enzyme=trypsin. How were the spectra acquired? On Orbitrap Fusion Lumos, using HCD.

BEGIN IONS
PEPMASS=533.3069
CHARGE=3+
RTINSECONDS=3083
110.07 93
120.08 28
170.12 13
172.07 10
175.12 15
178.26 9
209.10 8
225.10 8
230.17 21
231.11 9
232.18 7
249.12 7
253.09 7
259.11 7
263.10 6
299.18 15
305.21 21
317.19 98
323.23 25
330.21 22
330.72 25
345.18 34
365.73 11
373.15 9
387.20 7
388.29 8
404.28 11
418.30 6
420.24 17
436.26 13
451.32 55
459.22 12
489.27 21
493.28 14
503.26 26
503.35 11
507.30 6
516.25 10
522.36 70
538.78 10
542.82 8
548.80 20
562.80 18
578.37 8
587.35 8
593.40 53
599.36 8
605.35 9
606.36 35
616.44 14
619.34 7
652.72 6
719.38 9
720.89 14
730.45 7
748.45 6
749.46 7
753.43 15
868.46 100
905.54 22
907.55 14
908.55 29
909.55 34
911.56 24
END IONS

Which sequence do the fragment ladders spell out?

The precursor's neutral mass is 1596.899 Da, given m/z 533.3069 and charge 3+.

y fragments, read from the C-terminus, starting with one water and one proton (19.018):
y1 451.32: +432.30 = K(+304.21)
y2 522.36: +71.04 = A
y3 593.40: +71.04 = A
y4 730.45: +137.05 = H
Gap between the last y ion and the whole peptide (MH+): 867.46 = a gap, not read here

b ladder from the N-terminus, baseline proton = 1.007:
b1 436.26: +435.25 = M with the terminal +304.21
b2 493.28: +57.02 = G
b3 606.36: +113.08 = L/I
b4 753.43: +147.07 = F
b5 868.46: +115.03 = D

So the match is [+304.2071]-MGLFDHAAK[+304.2071], and its mass works out to 1596.894 Da. The mass differences alone cannot distinguish L from I.

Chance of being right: 99%
Assignments: 110.07 (immonium H); 120.08 (immonium F); 209.10 (HA internal); 225.10 (DH-28 internal); 253.09 (DH internal); 263.10 (FD internal); 305.21 (cleaved tag); 365.73 (y4(2+)); 436.26 (b1); 451.32 (y1); 493.28 (b2); 503.26 (b6(2+)); 522.36 (y2); 538.78 (b7(2+)); 578.37 (a3); 593.40 (y3); 606.36 (b3); 730.45 (y4); 753.43 (b4); 868.46 (b5)